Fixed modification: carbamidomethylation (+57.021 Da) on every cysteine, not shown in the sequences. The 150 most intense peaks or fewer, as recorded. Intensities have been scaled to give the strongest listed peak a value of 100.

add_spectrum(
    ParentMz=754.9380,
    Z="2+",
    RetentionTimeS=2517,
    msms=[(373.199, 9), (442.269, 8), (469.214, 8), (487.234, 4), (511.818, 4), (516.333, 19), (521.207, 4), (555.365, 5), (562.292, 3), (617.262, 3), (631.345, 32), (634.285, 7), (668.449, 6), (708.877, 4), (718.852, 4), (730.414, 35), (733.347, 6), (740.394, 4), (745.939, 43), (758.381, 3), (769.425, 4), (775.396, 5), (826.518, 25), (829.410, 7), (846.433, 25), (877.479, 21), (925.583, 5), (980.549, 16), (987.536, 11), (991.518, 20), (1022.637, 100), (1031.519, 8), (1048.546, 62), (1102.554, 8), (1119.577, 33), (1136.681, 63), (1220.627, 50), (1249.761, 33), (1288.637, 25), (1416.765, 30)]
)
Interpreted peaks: 487.234: b4, 511.818: y10²⁺, 555.365: y5, 668.449: y6, 745.939: parent-H2O²⁺, 826.518: y8, 925.583: y9, 1022.637: y10, 1136.681: y11, 1249.761: y12
Putative peptide: QMINPVASILGIPR (prob. 0.99)
Calculated monoisotopic mass: 1507.8545 Da | Precursor mass error: +4.6 ppm | Intensity explained: 38% | Cleavages seen: 7 of 13 | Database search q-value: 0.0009 | Precursor neutral mass: 1507.861 Da
Probable co-eluting peptide: AM(+15.99)WDFAFQALYK, 2+, precursor 753.86. Ions: 769.425: y6, 987.536: y8, 1102.554: y9, 1288.637: y10

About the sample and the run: Sample organism: Arabidopsis thaliana. Recorded for this sample: strain: Col-0; time: 2.5 weeks growth; medium: soil, 16 hour photoperiod. Peptides were produced with trypsin as the protease. Instrument = Q Exactive.